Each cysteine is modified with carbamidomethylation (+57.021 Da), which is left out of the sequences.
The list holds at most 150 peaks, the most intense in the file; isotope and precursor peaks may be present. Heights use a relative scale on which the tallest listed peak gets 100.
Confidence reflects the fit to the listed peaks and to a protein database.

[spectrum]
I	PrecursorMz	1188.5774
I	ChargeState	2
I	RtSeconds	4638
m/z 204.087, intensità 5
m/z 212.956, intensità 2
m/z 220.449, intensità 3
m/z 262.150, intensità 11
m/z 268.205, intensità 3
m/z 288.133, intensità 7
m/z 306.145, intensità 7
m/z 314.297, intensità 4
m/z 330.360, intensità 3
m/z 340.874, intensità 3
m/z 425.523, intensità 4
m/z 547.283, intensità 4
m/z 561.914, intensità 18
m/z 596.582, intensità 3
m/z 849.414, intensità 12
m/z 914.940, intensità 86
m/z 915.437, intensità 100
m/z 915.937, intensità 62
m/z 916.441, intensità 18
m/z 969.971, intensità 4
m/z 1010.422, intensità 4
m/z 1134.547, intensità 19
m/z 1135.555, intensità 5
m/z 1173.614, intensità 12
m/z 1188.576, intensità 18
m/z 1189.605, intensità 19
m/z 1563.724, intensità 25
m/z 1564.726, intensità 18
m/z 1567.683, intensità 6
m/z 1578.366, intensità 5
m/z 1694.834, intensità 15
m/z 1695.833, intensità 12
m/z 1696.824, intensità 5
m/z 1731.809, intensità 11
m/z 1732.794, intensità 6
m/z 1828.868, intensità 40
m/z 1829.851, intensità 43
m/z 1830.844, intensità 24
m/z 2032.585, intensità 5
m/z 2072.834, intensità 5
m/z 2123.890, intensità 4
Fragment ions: {"262.150": "y2", "849.414": "y7", "1134.547": "y10", "1563.724": "y15", "1731.809": "y17", "1828.868": "y18", "914.940": "y18++", "306.145": "b3", "547.283": "b5", "969.971": "y19-H2O++", "288.133": "b3-H2O", "915.437": "y18++ 13C", "915.937": "y18++ 13C2", "916.441": "y18++ 13C3", "1135.555": "y10 13C", "1564.726": "y15 13C"}
Suggested sequence: FSALQPPAPSGSTPSTPVEFDSR picked at isotope +1
Certainty: very likely, 90%
Modifications: none; Share of listed intensity explained: 65%; Bonds covered: 7 of 22; Protein: Eukaryotic translation initiation factor 4 gamma 3 (EIF4G3, O43432); Position in protein: 1101-1123; Precursor neutral mass: 2375.140 Da (M+1 peak); Stretches of unproven order: F1-A3, L4-Q5, P7-A8, P9-T13, P14-T16, P17-D21, S22-R23

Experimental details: Organism of origin: Homo sapiens. Experimental condition: strain: NB4; material: cells; medium: RPMI-1640; method: label-free nanoLC-MS/MS, Q Exactive, Top10 HCD. Protease used: trypsin. Precursor fragmentation: HCD.